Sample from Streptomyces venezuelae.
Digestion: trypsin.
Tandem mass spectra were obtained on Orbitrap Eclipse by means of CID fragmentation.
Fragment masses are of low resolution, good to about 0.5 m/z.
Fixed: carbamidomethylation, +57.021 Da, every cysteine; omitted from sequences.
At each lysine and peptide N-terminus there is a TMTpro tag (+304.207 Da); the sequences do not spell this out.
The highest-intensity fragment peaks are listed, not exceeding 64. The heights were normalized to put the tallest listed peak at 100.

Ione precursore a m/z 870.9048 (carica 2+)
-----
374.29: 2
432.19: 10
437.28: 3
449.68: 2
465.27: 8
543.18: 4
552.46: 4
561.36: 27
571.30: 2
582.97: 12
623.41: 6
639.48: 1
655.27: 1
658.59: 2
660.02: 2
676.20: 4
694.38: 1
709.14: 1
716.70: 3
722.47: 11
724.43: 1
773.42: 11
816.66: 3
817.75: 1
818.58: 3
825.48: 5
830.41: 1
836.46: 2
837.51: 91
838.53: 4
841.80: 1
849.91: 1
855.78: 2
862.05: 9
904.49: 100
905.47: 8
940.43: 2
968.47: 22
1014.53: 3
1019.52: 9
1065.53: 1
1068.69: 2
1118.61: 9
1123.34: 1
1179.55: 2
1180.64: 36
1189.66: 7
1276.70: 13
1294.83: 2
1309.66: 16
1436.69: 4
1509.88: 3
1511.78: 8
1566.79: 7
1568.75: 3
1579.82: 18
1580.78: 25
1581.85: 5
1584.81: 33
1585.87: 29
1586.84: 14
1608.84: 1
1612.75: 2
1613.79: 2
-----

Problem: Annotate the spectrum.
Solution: 432.19 y3, 437.28 a1, 465.27 b1, 552.46 b2, 561.36 y4, 623.41 b3, 722.47 b4, 773.42 y6, 837.51 b5, 838.53 b5 isotope, 862.05 precursor-18^2+, 904.49 y7, 905.47 y7 isotope, 968.47 b6, 1019.52 y8, 1118.61 y9, 1180.64 b8, 1189.66 y10, 1276.70 y11, 1309.66 b9, 1566.79 b11

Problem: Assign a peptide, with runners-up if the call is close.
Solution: CSAVDMPDEWAR, probability 99%

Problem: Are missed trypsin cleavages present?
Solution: None.

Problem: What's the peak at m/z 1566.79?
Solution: What appears at m/z 1566.79 is b11, namely the first 11 residues (CSAVDMPDEWA), charge 1+.

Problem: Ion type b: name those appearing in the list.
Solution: b1, b2, b3, b4, b5, b6, b8, b9 and b11.